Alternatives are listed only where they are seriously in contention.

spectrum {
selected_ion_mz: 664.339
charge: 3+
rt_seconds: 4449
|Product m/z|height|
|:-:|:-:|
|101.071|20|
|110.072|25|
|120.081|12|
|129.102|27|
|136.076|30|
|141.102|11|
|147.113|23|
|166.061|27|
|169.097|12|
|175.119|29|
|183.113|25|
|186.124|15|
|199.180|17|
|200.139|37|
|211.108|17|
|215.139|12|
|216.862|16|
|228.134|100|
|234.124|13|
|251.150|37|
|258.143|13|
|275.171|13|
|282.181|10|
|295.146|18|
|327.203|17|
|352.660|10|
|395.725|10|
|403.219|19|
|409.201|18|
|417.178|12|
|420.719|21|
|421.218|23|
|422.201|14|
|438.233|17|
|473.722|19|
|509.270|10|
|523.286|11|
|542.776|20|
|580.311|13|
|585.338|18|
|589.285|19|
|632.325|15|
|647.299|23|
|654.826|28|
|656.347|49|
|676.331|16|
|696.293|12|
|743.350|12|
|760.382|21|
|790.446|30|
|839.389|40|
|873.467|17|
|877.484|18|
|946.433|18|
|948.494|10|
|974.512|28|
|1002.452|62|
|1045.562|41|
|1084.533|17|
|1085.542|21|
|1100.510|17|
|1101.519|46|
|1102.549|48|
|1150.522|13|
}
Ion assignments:
- 147.113: y1 +K
- 275.171: y2 +Q
- 438.233: y3 +Y
- 509.270: y4 +A
- 580.311: y5 +A
- 790.446: y7 +PL
- 395.725: y7^2
- 877.484: y8 +S
- 1045.562: y10 +PA
- 523.286: y10^2
- 251.150: b2 +IH
- 589.285: b6
- 295.146: b6^2
- 409.201: b8^2 +VE
- 946.433: b9 +E
- 473.722: b9^2
- 129.102: y1-H2O
- 258.143: y2-NH3
- 211.108: y3-NH3^2
- 282.181: int PLA
- 101.071: Q immonium
- 110.072: H immonium
- 136.076: Y immonium
Rank 1: IHGSGHVEEPASPLAAYQK - 0.99
Modified residues: none | Chemical formula: C88H135N25O28 | Calculated mass: 1989.9908 Da | Share of listed intensity explained: 32% | Bonds covered: 11 of 18 | Precursor neutral mass: 1989.995 Da | Order taken from the database: I1-H2, G3-H6, V7-E8, P10-A11, P13-L14
Probable second peptide in the scan: INVYYNEATGGK, 2+, precursor 664.83. Ions: b2 228.134, b3 327.203, y8 839.389, y9 1002.452, y10 1101.519

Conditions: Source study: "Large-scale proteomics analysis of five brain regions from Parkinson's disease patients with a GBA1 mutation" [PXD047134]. Sample: Homo sapiens. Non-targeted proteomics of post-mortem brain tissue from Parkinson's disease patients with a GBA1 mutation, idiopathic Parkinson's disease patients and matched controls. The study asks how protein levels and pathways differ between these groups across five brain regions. Sample details: material: brain tissue; clinical group: idiopathic Parkinson's disease. Enzymatic digestion was performed using trypsin. Peptides were fragmented with HCD and the spectra were recorded on Q Exactive HF.